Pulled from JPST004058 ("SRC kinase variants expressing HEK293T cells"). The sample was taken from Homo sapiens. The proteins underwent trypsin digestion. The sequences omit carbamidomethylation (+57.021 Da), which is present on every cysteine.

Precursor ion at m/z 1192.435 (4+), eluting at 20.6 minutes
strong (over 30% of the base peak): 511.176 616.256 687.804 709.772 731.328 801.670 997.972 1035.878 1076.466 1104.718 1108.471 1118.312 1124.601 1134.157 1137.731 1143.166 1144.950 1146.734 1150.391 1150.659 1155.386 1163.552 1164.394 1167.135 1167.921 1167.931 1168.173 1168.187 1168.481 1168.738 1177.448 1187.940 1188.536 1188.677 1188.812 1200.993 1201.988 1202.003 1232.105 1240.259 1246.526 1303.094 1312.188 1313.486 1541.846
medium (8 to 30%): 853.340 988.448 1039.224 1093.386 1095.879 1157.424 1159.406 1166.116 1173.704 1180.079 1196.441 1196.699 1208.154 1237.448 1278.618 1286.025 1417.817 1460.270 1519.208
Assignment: no reliable match
Neutral mass: 4765.711 Da